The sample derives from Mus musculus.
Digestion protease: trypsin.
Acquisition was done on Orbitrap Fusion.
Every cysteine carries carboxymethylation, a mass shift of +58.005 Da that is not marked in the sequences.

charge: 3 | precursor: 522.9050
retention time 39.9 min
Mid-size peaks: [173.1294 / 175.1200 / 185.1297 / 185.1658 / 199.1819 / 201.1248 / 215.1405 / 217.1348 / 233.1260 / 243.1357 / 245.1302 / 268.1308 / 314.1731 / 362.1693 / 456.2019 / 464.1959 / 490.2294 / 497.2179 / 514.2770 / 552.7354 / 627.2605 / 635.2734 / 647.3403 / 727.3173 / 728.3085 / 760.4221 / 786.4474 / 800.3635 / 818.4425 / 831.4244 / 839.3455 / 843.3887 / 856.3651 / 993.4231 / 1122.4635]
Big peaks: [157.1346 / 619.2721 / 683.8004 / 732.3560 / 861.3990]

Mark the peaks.
m/z 175.1200: y1 +R
m/z 464.1959: y3 +CQ
m/z 627.2605: y4 +Y
m/z 728.3085: y5 +T
m/z 856.3651: y6 +Q
m/z 993.4231: y7 +H
m/z 497.2179: y7^2
m/z 1122.4635: y8 +E
m/z 635.2734: y9^2 +F
m/z 683.8004: y10^2 +P
m/z 456.2019: y10^3
m/z 727.3173: y11^2 +S
m/z 201.1248: b2 +IS
m/z 839.3455: y6-NH3
m/z 552.7354: y8-H2O^2
m/z 173.1294: a2

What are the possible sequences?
{"ISPFEHQTYCQR": 0.99}